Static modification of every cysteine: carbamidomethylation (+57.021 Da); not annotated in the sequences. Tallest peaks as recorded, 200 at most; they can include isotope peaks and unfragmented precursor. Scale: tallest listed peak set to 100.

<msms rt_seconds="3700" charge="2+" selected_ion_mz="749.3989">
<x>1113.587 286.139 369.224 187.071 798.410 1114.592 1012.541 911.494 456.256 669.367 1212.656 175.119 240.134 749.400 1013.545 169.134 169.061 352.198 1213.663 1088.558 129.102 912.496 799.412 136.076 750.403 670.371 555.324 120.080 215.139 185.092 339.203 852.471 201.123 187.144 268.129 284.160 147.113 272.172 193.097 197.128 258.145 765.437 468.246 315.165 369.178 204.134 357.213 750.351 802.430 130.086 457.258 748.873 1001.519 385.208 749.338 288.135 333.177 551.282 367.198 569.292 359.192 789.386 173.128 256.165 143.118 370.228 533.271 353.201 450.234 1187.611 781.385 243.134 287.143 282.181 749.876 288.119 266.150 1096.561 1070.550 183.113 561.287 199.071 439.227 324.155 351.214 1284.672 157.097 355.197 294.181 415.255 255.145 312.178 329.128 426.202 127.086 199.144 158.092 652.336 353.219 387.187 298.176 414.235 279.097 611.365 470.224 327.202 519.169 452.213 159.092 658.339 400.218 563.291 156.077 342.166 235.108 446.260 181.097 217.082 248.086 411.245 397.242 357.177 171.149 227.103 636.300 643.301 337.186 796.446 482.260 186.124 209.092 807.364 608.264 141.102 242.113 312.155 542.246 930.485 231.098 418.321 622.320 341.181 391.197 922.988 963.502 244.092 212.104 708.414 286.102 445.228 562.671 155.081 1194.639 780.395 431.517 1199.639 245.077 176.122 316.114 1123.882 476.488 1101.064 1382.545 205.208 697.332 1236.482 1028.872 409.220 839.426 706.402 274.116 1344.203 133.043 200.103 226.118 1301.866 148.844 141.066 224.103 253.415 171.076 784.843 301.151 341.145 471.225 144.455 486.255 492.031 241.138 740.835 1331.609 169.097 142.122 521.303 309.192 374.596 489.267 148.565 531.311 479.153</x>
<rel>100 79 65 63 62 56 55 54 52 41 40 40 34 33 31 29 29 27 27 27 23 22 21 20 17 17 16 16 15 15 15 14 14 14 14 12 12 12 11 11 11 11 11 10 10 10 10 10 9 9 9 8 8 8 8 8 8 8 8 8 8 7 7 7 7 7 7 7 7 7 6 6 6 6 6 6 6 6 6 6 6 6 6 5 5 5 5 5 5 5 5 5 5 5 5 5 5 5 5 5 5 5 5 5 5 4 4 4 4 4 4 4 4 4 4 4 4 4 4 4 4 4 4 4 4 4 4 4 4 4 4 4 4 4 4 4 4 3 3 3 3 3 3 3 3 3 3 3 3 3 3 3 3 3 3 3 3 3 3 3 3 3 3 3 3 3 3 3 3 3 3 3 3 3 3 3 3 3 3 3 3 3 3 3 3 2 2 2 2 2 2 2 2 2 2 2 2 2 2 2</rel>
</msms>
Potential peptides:
* Q[+0.9840]GVVTTLENVSPPR: 99%
Mods: deamidation on Q1
Calculated mass: 1496.7835 Da
Precursor error: -0.2 ppm
Cleavages seen: 12 of 13
From protein: Fibronectin (FN1, P02751)
Neutral mass: 1496.783 Da
Residues whose order the peaks leave open: Q1-G2
Peak identities: 129.102 internal GV-CO | 157.097 internal GV | 158.092 y1-NH3 | 169.061 b2-H2O | 171.149 internal VV-CO | 173.128 internal VT-CO | 175.119 y1 | 176.122 y1 isotope | 183.113 internal VT-H2O | 185.092 internal SP | 187.071 b2 | 187.144 internal TL-CO | 197.128 internal TL-H2O | 199.144 internal VV | 201.123 internal VT | 215.139 internal TL | 243.134 internal LE | 244.092 internal EN | 255.145 y2-NH3 | 256.165 internal GVV | 258.145 a3 | 266.150 internal VSP-H2O | 268.129 b3-H2O | 272.172 y2 | 284.160 internal VSP | 286.139 b3 | 287.143 b3 isotope | 301.151 internal NVS | 351.214 y3-H2O | 352.198 y3-NH3 | 353.201 y3-NH3 isotope | 357.177 internal LEN | 357.213 a4 | 367.198 b4-H2O | 369.224 y3 | 370.228 y3 isotope | 385.208 b4 | 391.197 y7-NH3^2+ | 415.255 internal VTTL | 439.227 y4-NH3 | 445.228 internal TTLE | 456.256 y4 | 457.258 y4 isotope | 468.246 b5-H2O | 486.255 b5 | 555.324 y5 | 569.292 b6-H2O | 652.336 y6-NH3 | 669.367 y6 | 670.371 y6 isotope | 749.400 parent^2+ | 780.395 y7-H2O | 781.385 y7-NH3 | 798.410 y7 | 799.412 y7 isotope | 911.494 y8 | 912.496 y8 isotope | 1012.541 y9 | 1013.545 y9 isotope | 1096.561 y10-NH3 | 1113.587 y10 | 1114.592 y10 isotope | 1194.639 y11-H2O | 1212.656 y11 | 1213.663 y11 isotope

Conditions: The biological material was derived from Homo sapiens. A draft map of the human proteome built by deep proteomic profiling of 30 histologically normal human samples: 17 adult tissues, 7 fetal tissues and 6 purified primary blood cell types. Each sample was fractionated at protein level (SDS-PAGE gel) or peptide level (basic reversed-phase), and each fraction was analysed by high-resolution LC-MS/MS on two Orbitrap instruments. Sample conditions: clinical group: histologically normal; time: fetal; material: placenta; extract: basic reversed-phase peptide fractionation; method: basic reversed-phase fractionation, LTQ Orbitrap Elite; fraction: 07. Which fragmentation method? HCD.